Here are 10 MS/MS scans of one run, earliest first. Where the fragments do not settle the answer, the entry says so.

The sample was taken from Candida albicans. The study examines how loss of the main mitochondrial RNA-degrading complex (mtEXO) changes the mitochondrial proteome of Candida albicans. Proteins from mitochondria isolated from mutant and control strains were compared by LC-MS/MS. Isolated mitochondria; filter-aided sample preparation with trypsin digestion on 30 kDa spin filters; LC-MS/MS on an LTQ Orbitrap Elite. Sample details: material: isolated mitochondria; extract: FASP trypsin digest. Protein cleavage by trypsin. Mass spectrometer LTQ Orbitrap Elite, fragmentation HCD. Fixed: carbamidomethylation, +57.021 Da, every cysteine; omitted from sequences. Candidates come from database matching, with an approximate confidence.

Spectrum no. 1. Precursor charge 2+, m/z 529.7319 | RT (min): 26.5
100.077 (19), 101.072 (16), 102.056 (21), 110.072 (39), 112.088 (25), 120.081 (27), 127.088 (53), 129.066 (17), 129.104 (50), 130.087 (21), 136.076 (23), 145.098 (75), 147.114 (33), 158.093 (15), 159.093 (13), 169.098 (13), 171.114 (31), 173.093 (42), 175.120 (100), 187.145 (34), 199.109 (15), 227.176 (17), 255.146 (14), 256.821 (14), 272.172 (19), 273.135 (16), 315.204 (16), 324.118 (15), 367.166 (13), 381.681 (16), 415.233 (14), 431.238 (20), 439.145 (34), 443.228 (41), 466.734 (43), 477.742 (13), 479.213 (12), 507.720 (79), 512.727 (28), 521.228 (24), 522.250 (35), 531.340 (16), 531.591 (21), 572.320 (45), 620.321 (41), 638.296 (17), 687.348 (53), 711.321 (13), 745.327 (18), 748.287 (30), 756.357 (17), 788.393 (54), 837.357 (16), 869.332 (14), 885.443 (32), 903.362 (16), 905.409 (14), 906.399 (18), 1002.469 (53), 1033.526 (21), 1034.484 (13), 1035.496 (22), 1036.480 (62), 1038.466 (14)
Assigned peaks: 175.12 (y1 +R), 272.17 (y2 +P), 620.32 (y5 +YQG), 479.21 (y8 2+ +AE(+21.98)D), 173.09 (b2 +TA), 324.12 (b3 +E(+21.98)), 439.15 (b4 +D), 158.09 (y1-NH3), 255.15 (y2-NH3), 145.10 (a2), 101.07 (imm(Q)), 112.09 (imm(R-NH3)), 136.08 (imm(Y))
Sequence: TAEDYQGPR and a sodium ion in place of a proton (+21.982 Da), position not fixed by the fragments
How sure: high
Protein: protein disulfide-isomerase (PDI1, A0A1D8PR99) | Species: Candida albicans | Observed mass: 1057.449 Da

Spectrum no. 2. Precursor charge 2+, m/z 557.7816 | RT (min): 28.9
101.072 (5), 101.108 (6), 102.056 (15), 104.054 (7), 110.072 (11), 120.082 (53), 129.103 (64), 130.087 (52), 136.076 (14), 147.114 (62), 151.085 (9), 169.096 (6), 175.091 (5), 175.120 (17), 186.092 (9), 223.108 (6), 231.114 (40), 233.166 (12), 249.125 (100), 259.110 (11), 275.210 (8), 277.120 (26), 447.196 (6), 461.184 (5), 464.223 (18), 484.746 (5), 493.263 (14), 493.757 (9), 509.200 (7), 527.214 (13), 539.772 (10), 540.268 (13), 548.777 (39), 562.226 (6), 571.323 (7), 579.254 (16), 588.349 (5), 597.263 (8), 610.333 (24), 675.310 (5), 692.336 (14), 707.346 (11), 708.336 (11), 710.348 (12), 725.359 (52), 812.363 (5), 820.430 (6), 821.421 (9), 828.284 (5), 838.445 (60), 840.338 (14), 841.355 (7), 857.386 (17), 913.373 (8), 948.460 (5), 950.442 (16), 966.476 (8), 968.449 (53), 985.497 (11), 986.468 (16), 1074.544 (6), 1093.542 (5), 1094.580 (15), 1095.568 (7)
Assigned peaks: 147.11 (y1 +K), 275.21 (y2 +K), 588.35 (y5 +QAN), 725.36 (y6 +D(+21.98)), 838.45 (y7 +I), 493.26 (y8 2+ +F), 277.12 (b2 +EF), 527.21 (b4 +ID(+21.98)), 968.45 (b8), 129.10 (y1-H2O), 130.09 (y1-NH3), 571.32 (y5-NH3), 707.35 (y6-H2O), 708.34 (y6-NH3), 820.43 (y7-H2O), 821.42 (y7-NH3), 484.75 (y8-NH3 2+), 259.11 (b2-H2O), 509.20 (b4-H2O), 950.44 (b8-H2O), 102.06 (a1), 249.13 (a2), 548.78 (prec-H2O 2+), 101.07 (imm(Q)), 101.11 (imm(K)), 120.08 (imm(F))
Sequence: EFIDQANKK plus a sodium ion in place of a proton (+21.982 Da), site not determined
How sure: high
Protein: Mitochondrial outer membrane protein OM14 C-terminal domain-containing protein (CAALFM_C101490WA, Q5A8Z9) | Species: Candida albicans | Observed mass: 1113.549 Da

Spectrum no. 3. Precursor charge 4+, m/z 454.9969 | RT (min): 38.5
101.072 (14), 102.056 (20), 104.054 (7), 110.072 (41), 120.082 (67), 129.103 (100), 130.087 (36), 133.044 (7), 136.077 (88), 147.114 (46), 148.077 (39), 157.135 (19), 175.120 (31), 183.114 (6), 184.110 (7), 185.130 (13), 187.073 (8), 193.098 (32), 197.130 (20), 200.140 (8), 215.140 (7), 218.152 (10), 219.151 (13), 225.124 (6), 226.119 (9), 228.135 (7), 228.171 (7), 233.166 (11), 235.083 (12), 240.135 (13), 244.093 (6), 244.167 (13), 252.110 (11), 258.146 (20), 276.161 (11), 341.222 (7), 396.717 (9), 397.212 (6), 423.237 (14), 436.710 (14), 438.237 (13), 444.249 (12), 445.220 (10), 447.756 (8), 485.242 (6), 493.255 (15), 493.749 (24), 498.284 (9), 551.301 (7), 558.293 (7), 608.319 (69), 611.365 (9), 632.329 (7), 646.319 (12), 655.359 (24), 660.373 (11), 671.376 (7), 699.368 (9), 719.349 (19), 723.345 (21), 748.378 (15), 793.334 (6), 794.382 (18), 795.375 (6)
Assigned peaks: 147.11 (y1 +K), 276.16 (y2 +E), 632.33 (y5 +NEI), 228.17 (b2 +VK), 699.37 (b6), 129.10 (y1-H2O), 130.09 (y1-NH3), 258.15 (y2-H2O), 493.26 (y8-H2O 2+), 493.75 (y8-NH3 2+), 671.38 (a6), 101.07 (imm(Q)), 102.06 (imm(E))
Sequence: VKEIDNIQDKNEIEK at M+2
How sure: high
Elemental formula: C77H131N21O29 | Bond coverage: 5 of 14 | Protein: Uncharacterized protein (CAALFM_C602530CA, Q5AC28) | Species: Candida albicans | Observed mass: 1815.958 Da (M+2 peak)

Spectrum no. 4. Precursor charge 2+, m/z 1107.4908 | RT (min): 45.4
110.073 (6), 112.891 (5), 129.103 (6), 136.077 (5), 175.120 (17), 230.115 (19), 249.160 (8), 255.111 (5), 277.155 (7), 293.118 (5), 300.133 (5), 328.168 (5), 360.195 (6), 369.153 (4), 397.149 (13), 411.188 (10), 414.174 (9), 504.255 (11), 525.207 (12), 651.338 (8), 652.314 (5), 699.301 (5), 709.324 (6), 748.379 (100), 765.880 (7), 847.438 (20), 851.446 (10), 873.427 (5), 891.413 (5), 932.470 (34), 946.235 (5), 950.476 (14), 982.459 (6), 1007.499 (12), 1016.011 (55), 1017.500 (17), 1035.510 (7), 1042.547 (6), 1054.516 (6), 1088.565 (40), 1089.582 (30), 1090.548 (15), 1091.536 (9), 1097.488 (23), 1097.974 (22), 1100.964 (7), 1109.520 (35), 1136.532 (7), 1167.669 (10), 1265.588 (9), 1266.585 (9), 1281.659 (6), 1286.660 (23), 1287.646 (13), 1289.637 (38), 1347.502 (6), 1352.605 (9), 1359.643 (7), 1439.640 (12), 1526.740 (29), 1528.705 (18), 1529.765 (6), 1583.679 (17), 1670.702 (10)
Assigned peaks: 175.12 (y1 +R), 504.26 (y5), 748.38 (y7 +PF), 847.44 (y8 +V), 1136.53 (y11 +SSD), 1265.59 (y12 +E), 1352.61 (y13 +S), 1439.64 (y14 +S), 1583.68 (y16 +GS), 1670.70 (y17 +S), 300.13 (b4), 414.17 (b5 +N), 397.15 (b5-NH3), 525.21 (b6-NH3), 1347.50 (b15-H2O), 1097.49 (prec-H2O 2+), 1097.97 (prec-NH3 2+), 1266.59 (y12 13C)
Sequence: QGGGNQSGSSSESSDVPFGGSQR at M+2
How sure: very high
Elemental formula: C86H134N30O39 | Bond coverage: 12 of 22 | Protein: ATP-dependent RNA helicase DED1 (DED1, Q5A4E2) | Species: Candida albicans | Observed mass: 2212.967 Da (M+2 peak)

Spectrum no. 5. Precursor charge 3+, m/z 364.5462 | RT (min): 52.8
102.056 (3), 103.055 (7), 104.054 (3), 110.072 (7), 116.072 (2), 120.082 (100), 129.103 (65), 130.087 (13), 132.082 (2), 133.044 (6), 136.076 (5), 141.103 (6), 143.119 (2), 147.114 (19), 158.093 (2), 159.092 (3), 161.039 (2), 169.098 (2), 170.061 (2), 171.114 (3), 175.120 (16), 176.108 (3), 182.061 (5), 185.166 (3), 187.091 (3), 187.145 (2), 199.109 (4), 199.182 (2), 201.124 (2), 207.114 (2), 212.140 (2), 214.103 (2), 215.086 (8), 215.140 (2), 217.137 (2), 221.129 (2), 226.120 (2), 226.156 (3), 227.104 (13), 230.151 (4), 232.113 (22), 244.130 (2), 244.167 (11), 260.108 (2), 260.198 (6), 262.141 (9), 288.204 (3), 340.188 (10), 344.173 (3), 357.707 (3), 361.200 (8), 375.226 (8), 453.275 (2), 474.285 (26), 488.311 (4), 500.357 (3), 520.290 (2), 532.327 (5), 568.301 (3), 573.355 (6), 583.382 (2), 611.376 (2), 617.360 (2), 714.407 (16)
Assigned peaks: 147.11 (y1 +K), 262.14 (y2 +D), 375.23 (y3 +L), 488.31 (y4 +I), 617.36 (y5 +E), 714.41 (y6 +P), 357.71 (y6 2+), 129.10 (y1-H2O), 130.09 (y1-NH3), 244.13 (y2-H2O), 221.13 (a2), 340.19 (PEI internal), 453.28 (PEIL internal), 568.30 (PEILD internal), 102.06 (imm(E)), 120.08 (imm(F))
Sequence: FTKPEILDK at M+1
How sure: very high
Elemental formula: C51H83N11O15 | Bond coverage: 6 of 8 | Protein: Aminopeptidase 2 (APE2, Q59KZ1) | Species: Candida albicans | Observed mass: 1090.617 Da (M+1 peak)

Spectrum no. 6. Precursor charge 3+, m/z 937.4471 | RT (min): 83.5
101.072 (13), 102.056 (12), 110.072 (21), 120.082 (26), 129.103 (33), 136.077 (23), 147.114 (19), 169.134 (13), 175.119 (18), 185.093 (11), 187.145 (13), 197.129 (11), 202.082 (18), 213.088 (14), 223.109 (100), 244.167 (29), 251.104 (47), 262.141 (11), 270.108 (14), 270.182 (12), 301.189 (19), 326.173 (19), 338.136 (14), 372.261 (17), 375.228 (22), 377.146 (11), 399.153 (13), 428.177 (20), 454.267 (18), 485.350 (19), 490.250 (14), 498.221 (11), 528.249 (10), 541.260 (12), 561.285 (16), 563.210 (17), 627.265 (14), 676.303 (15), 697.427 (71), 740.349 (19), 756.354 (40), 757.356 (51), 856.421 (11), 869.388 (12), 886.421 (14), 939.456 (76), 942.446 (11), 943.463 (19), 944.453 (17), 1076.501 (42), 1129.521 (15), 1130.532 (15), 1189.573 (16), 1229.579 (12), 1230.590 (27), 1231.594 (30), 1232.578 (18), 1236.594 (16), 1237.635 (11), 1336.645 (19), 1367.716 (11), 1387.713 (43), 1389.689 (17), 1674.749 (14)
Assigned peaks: 147.11 (y1 +K), 244.17 (y2 +P), 372.26 (y3 +K), 485.35 (y4 +I), 697.43 (y6 +PD), 251.10 (b2 +SY), 338.14 (b3 +S), 129.10 (y1-H2O), 223.11 (a2), 270.11 (PGD internal), 326.17 (PDI internal), 399.15 (PGDE internal), 454.27 (PDIK internal), 498.22 (PGDEV internal), 627.27 (PGDEVE internal), 102.06 (imm(E)), 136.08 (imm(Y))
Sequence: SYSPGDEVELETESTSSN(+0.98)TVPDIKPK
How sure: low
Competing matches: SYSPGDEVELETESTSSNTVPDIKPK at M+1, very low
Observed mass: 2809.319 Da

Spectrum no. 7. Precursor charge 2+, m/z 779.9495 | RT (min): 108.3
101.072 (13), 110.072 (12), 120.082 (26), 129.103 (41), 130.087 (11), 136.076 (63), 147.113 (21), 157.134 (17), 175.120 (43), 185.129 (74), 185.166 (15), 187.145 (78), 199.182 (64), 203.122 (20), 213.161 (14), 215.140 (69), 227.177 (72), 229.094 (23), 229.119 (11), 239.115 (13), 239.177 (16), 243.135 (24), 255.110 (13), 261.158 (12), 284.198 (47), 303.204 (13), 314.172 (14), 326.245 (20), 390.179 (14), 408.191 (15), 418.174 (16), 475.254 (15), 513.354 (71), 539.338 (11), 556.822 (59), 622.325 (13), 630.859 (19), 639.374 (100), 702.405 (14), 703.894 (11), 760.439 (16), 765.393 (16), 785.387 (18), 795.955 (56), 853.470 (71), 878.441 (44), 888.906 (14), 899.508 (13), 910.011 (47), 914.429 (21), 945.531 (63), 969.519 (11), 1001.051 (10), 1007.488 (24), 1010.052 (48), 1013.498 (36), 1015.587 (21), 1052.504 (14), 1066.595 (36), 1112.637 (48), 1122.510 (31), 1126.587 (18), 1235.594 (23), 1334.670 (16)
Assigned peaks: 147.11 (y1 +K), 261.16 (y2 +N), 1015.59 (y10), 1112.64 (y11 +P), 556.82 (y11 2+), 185.13 (b2 +IA), 284.20 (b3 +V), 129.10 (y1-H2O), 130.09 (y1-NH3), 157.13 (a2), 136.08 (imm(Y))
Sequence: IAVYPPASVSSILNK
How sure: high
Elemental formula: C72H119N17O21 | Bond coverage: 6 of 14 | Protein: Mitochondrial import receptor subunit TOM20 (TOM20, Q5AIA0) | Species: Candida albicans | Observed mass: 1557.884 Da

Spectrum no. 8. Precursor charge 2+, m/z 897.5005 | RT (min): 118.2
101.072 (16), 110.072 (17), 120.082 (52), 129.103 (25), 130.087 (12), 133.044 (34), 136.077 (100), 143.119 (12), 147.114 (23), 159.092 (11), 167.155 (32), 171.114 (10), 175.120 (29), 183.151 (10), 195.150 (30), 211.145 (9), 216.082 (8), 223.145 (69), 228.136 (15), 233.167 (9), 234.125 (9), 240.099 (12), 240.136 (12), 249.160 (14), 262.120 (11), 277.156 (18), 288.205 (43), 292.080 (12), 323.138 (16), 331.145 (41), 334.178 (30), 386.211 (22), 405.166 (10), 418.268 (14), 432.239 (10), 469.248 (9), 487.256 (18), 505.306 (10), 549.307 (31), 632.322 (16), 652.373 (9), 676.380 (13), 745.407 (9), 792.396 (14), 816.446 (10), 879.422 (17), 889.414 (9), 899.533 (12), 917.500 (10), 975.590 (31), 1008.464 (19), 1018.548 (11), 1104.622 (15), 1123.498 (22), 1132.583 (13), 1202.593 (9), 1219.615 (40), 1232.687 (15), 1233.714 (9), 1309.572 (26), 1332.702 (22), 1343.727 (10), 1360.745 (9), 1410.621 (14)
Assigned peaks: 147.11 (y1 +K), 418.27 (y4 +GTI), 505.31 (y5 +S), 652.37 (y6 +F), 975.59 (y9 +PLL), 1104.62 (y10 +E), 1232.69 (y11 +Q), 1360.75 (y12 +Q), 171.11 (b2 +LG), 334.18 (b3 +Y), 129.10 (y1-H2O), 130.09 (y1-NH3), 1343.73 (y12-NH3), 143.12 (a2), 101.07 (imm(Q)), 120.08 (imm(F)), 136.08 (imm(Y))
Sequence: LGYVQQEPLLFSGTIK at M+1
How sure: very high
Elemental formula: C84H133N19O24 | Bond coverage: 10 of 15 | Observed mass: 1792.986 Da (M+1 peak)

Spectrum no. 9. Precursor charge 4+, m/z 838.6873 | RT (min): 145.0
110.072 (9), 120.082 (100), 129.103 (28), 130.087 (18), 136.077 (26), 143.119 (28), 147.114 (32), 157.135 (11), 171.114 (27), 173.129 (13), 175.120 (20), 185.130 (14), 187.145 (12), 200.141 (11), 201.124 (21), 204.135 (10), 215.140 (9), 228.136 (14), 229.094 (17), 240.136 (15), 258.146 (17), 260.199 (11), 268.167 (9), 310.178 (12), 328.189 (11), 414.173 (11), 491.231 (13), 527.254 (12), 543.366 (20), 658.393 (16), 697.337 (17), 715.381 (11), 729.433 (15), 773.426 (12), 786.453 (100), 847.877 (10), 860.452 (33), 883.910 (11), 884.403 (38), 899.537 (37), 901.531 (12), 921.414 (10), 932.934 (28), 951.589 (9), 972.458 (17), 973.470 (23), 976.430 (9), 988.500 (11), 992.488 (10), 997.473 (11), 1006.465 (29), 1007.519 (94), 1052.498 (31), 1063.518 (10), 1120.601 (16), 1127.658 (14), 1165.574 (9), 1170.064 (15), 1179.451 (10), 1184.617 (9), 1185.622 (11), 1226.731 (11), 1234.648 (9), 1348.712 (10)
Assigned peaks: 147.11 (y1 +K), 260.20 (y2 +L), 187.15 (y3 2+ +I), 729.43 (y6 +NNQ), 786.45 (y7 +G), 899.54 (y8 +I), 1127.66 (y10 +DL), 1226.73 (y11 +V), 171.11 (b2 +VA), 258.15 (b3 +S), 932.93 (b18 2+), 1006.47 (b19 2+ +F), 1170.06 (b22 2+ +IVD), 129.10 (y1-H2O), 130.09 (y1-NH3), 240.14 (b3-H2O), 997.47 (b19-H2O 2+), 143.12 (a2), 173.13 (SL-CO internal), 201.12 (SL internal), 215.14 (LT internal), 229.09 (NN internal), 328.19 (IVD internal), 414.17 (GNNQ internal), 110.07 (imm(H)), 120.08 (imm(F))
Sequence: VASLTTISTPHHGSECADFIVDLIGNNQILK at M+1
How sure: high
Elemental formula: C146H236N40O48S | Bond coverage: 13 of 30 | Protein: Triglyceride lipase (CAALFM_C103430WA, Q5AI09) | Species: Candida albicans | Observed mass: 3350.720 Da (M+1 peak)

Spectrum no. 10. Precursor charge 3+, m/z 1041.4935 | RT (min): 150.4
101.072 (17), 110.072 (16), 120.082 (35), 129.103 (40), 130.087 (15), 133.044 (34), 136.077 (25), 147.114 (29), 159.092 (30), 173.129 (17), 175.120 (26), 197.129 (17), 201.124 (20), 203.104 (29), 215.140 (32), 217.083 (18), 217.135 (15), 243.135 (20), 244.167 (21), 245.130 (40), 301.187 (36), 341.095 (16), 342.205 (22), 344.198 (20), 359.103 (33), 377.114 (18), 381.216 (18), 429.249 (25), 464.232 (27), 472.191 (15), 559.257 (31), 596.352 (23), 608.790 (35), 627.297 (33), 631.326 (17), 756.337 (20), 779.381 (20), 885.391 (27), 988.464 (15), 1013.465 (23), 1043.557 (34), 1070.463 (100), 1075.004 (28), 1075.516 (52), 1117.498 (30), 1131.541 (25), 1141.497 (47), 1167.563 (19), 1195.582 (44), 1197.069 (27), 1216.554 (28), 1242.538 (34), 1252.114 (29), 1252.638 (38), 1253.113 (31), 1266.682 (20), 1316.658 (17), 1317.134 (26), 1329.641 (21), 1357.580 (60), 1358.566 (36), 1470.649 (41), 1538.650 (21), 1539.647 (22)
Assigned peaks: 147.11 (y1 +K), 244.17 (y2 +P), 301.19 (y3 +G), 1075.00 (y18 2+), 1131.54 (y19 2+ +L), 1195.58 (y21 2+ +GA), 1252.11 (y22 2+ +L), 1316.66 (y23 2+ +E), 217.08 (b2 +ES), 377.11 (b3 +C), 129.10 (y1-H2O), 130.09 (y1-NH3), 359.10 (b3-H2O), 472.19 (b4-H2O), 101.07 (imm(Q)), 120.08 (imm(F)), 133.04 (imm(C(cam))), 159.09 (imm(W))
Sequence: ESCLELGALSSEEFDQWVRPENMIGPK at M+1
How sure: moderate
Competing matches: ESCLELGALSSEEFDQWVRPEN(+0.98)MIGPK, very low
Protein: fumarate hydratase (FOB64_001628, A0A8H6C4P0) | Species: Candida albicans | Observed mass: 3121.459 Da (M+1 peak)